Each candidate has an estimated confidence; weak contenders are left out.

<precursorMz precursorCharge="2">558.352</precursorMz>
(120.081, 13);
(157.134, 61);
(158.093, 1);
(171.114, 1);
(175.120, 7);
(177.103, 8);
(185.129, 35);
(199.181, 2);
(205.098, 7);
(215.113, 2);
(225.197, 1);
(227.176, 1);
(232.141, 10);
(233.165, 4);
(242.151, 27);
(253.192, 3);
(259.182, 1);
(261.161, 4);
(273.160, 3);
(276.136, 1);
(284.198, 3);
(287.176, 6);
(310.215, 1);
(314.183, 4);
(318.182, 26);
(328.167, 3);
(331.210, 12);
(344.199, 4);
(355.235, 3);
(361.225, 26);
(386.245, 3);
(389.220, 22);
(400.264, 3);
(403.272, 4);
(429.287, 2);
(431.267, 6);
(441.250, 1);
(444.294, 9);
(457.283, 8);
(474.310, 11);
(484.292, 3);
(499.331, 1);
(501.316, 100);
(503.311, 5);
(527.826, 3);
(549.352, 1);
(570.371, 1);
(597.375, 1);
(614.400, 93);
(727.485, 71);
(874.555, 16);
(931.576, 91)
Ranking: {"ALGFLIGLVGR": "99%"}
Elemental formula: C53H90N14O12 | Calculated monoisotopic mass: 1114.6863 Da | Share of listed intensity explained: 91% | Protein match: Fatty-acid amide hydrolase 2 (FAAH2, Q6GMR7) | Residues: 16-26 | Taxon: Homo sapiens | Neutral mass: 1114.689 Da | Order not fixed by the main ion series: A1-L2
Labelled peaks:
y5 501.316
y6 614.400
y9 931.576
y7 727.485
a2 157.134
b2 185.129
b3 242.151
a4 361.225
internal LGF 318.182
b4 389.220
y8 874.555
F immonium 120.081
y3 331.210
y2 232.141
y4 444.294
internal GF-CO 177.103
internal GF 205.098
y1 175.120
internal LGFL 431.267
internal FL-CO 233.165
internal FL 261.161
y3-NH3 314.183
internal LIG 284.198
b5-H2O 484.292
internal LI-CO 199.181
y2-NH3 215.113
internal LG 171.114
internal LI 227.176
b6-H2O 597.375
y1-NH3 158.093
prec-H2O 2+ 549.352

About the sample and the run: The sample is from Homo sapiens. Digestion was done with trypsin. Which fragmentation method? HCD.